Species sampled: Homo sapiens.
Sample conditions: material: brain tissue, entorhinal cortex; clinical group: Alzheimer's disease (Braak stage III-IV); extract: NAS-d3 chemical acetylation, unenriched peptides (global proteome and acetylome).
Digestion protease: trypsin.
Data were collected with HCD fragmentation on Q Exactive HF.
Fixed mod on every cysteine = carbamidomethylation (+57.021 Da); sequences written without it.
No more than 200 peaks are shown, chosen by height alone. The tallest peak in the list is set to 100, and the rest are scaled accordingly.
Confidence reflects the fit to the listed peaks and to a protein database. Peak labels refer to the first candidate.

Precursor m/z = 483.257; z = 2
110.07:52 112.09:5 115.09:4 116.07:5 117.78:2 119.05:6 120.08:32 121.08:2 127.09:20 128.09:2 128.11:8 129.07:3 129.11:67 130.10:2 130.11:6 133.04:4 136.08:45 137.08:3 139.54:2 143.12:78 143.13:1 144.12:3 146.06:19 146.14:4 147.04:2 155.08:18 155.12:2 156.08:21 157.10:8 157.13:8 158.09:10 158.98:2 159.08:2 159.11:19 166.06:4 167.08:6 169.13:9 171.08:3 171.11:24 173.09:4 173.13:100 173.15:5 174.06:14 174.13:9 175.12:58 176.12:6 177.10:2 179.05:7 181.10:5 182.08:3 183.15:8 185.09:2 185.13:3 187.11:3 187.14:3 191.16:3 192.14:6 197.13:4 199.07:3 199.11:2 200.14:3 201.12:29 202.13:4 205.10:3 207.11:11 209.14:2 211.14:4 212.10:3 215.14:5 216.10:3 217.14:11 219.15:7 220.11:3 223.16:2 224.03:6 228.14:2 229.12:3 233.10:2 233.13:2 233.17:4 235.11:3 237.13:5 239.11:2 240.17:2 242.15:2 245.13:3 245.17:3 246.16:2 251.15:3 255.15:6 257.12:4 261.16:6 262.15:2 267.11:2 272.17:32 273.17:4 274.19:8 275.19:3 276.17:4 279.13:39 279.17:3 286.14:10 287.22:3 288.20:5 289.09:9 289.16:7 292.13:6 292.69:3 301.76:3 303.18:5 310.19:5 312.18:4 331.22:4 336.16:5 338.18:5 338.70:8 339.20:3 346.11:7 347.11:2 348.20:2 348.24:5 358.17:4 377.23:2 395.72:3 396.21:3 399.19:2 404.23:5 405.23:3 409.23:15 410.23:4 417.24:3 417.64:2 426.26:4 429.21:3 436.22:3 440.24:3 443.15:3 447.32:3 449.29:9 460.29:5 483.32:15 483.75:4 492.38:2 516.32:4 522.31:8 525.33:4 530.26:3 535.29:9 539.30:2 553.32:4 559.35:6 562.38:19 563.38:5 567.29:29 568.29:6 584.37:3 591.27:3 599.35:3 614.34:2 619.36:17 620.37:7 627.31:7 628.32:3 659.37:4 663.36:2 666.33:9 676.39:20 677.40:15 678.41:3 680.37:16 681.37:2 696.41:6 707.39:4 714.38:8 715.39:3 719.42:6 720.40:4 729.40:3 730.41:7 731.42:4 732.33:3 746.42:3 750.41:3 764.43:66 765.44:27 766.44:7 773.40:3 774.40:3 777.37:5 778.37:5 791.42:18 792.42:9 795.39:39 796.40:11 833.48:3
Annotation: 175.12 y1 +R, 276.17 y2 +T, 404.23 y3 +Q, 567.29 y4 +Y, 680.37 y5 +I, 171.11 b2 +GL, 286.14 b3 +D, 158.09 y1-NH3, 778.37 y6-NH3, 143.12 a2, 112.09 imm. R-NH3, 136.08 imm. Y, 137.08 imm. Y iso1, 144.12 a2 iso1, 176.12 y1 iso1, 568.29 y4 iso1, 681.37 y5 iso1
Suggested sequence: GLDIYQTR - 99%
Molecular formula: C42H68N12O14
Calculated monoisotopic mass: 964.4978 Da
Intensity explained: 18%
Backbone bonds with an ion: 6 of 7
Taxon: Homo sapiens
Observed mass: 964.499 Da
Specificity: one end was not made by the enzyme
Order not shown by the fragments: G1-L2